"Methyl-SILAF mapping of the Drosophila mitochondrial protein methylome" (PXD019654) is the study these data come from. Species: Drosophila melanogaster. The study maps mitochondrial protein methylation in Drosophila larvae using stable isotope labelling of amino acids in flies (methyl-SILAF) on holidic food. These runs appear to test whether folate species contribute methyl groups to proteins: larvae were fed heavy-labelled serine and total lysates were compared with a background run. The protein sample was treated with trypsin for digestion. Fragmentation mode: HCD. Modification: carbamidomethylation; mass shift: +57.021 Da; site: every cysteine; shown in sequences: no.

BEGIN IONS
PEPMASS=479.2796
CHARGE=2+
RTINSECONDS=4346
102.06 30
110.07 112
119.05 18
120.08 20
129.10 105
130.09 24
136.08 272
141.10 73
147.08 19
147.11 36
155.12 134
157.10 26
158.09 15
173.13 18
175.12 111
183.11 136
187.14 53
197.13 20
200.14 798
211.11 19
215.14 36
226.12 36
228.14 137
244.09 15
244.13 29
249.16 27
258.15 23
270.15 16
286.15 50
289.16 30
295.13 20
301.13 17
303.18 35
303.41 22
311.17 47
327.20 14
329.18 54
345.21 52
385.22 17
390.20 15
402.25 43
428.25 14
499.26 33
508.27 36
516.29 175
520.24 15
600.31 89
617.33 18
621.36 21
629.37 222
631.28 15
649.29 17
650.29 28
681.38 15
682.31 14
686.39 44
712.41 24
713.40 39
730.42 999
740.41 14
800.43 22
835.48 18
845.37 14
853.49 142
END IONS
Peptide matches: {"NITLNVQR": 0.99}
PTMs: none
Molecular formula: C40H72N14O13
Precursor error: +4.5 ppm
From protein: Sulfide:quinone oxidoreductase, mitochondrial (Sqor, Q9VZF6)
Protein positions: 256-263
Observed mass: 956.545 Da
Order not shown by the fragments: N1-I2
Ions assigned: 175.12 [y1]; 303.18 [y2]; 402.25 [y3]; 516.29 [y4]; 629.37 [y5]; 730.42 [y6]; 228.14 [b2]; 329.18 [b3]; 158.09 [y1-17]; 286.15 [y2-17]; 385.22 [y3-17]; 499.26 [y4-17]; 712.41 [y6-18]; 713.40 [y6-17]; 211.11 [b2-17]; 311.17 [b3-18]; 200.14 [a2]; 187.14 [int(IT-28)]; 197.13 [int(IT-18)]; 215.14 [int(IT)]; 428.25 [int(TLNV)]